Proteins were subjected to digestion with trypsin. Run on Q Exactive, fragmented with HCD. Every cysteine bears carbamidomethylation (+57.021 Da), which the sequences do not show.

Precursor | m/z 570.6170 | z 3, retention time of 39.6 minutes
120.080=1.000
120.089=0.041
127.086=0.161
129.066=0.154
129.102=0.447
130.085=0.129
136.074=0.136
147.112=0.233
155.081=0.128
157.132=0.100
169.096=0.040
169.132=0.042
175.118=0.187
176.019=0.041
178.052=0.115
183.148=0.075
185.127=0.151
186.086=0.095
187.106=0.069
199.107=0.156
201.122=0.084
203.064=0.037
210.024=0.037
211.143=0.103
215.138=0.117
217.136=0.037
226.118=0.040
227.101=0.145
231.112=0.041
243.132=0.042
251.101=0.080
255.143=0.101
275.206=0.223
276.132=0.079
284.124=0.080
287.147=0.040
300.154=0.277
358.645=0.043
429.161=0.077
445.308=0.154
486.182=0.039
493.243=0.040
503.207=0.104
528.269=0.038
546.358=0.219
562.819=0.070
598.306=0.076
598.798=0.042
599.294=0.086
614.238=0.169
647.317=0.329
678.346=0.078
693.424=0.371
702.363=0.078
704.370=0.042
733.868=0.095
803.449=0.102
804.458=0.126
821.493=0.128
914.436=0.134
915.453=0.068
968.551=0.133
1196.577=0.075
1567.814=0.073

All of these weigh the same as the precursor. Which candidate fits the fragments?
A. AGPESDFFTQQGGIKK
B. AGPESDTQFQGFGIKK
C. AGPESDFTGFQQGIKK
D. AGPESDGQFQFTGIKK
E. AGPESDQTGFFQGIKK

D, peptide AGPESDGQFQFTGIKK. Per candidate, the matched b and y ions number 6 for A, 6 for B, 6 for C, 10 for D and 6 for E.

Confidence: secure
Fragment matches: y1 147.112, y2 275.206, y4 445.308, y5 546.358, y6 693.424, y8 968.551, y12++ 678.346, b2 129.066, b3 226.118, b7 614.238, y1-H2O 129.102, y1-NH3 130.085, y7-NH3 804.458, y13-H2O++ 733.868, internal GP-CO 127.086, internal GP 155.081, internal GQ 186.086, internal PE-CO 199.107, internal SD 203.064, internal PE 227.101, internal QF 276.132, internal GPE 284.124, internal PESD 429.161, internal PESDG 486.182, imm F 120.080